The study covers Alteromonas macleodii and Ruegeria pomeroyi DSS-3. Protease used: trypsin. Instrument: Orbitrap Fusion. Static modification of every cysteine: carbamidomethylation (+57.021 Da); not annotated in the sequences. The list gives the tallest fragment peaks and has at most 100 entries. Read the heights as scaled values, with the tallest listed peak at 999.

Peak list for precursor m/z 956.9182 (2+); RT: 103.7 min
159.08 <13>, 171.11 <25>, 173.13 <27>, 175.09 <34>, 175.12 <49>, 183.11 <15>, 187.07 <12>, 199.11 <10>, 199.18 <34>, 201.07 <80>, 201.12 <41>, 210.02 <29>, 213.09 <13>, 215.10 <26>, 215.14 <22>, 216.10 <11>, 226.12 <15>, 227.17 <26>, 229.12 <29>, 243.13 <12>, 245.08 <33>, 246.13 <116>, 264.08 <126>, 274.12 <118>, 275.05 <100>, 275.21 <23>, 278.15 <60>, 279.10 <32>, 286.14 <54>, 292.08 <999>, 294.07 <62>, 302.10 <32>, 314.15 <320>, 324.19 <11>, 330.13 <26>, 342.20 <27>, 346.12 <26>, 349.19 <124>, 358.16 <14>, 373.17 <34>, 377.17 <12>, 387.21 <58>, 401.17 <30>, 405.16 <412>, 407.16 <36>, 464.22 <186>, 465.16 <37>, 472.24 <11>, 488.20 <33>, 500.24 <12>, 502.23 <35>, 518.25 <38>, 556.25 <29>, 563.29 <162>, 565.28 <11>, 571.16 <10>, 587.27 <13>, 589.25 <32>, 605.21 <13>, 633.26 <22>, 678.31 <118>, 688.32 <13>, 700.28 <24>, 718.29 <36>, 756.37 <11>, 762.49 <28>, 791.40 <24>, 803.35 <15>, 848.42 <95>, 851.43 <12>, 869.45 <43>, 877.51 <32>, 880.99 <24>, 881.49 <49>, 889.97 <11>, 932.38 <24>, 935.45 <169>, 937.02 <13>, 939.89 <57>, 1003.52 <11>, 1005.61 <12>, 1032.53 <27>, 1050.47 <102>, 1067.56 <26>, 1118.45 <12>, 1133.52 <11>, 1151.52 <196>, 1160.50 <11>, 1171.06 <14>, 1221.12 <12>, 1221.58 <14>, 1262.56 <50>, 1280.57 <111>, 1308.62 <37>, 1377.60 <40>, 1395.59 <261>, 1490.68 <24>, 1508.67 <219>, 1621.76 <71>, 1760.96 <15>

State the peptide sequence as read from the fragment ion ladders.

Given a precursor m/z of 956.9182 and a charge of 2+, the neutral mass equals 1911.822 Da.

Reading from the C-terminal end, the y series starts at water plus a proton (19.018):
y2 278.15: +259.13 = a gap (could be K + M, in either order)
y3 349.19: +71.04 = A
y4 464.22: +115.03 = D
y5 563.29: +99.07 = V
y6 678.31: +115.02 = D
y8 848.42: +170.11 = a gap (could be A + V, or G + L/I, in either order)
y9 935.45: +87.03 = S
y10 1050.47: +115.02 = D
y11 1151.52: +101.05 = T
y12 1280.57: +129.05 = E
y13 1395.59: +115.02 = D
y14 1508.67: +113.08 = L/I
y15 1621.76: +113.09 = L/I
From the last y ion to the intact peptide (MH+): 291.07 = a gap (could be C(+57.02) + M, in either order)

b series from the N-terminal end, starting value H+ (1.007):
b2 292.08: +291.07 = a gap (could be C(+57.02) + M, in either order)
b3 405.16: +113.08 = L/I
b4 518.25: +113.09 = L/I

Combined: <291.07>LLDETDS<170.11>DVDA<259.13>. These steps give only the mass of each gap. L is written for L/I.

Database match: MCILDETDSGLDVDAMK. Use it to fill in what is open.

Gap 291.07 -> MC(+57.02) (291.071)
Gap 170.11 -> GL (170.106)
Gap 259.13 -> MK (259.135)
The whole peptide comes to 1911.826 Da, against 1911.822 measured.

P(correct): 0.99
Peak annotations: 159.08 internal DA-CO | 171.11 internal GL | 187.07 internal DA | 199.18 internal IL-CO | 201.12 internal LD-CO | 215.10 internal DV | 227.17 internal IL | 229.12 internal LD | 245.08 internal DE | 246.13 internal CI-CO | 264.08 a(2)+ | 274.12 internal CI | 278.15 y(2)+ | 286.14 internal GLD | 292.08 b(2)+ | 330.13 internal DVD | 342.20 internal ILD | 346.12 internal DET | 349.19 y(3)+ | 358.16 internal LDE | 373.17 internal DSGL | 377.17 a(3)+ | 387.21 internal CIL | 401.17 internal DVDA | 405.16 b(3)+ | 464.22 y(4)+ | 500.24 b(4)-H2O+ | 502.23 internal CILD | 518.25 b(4)+ | 563.29 y(5)+ | 678.31 y(6)+ | 848.42 y(8)+ | 935.45 y(9)+ | 1050.47 y(10)+ | 1133.52 y(11)-H2O+ | 1151.52 y(11)+ | 1262.56 y(12)-H2O+ | 1280.57 y(12)+ | 1395.59 y(13)+ | 1490.68 y(14)-H2O+ | 1508.67 y(14)+ | 1621.76 y(15)+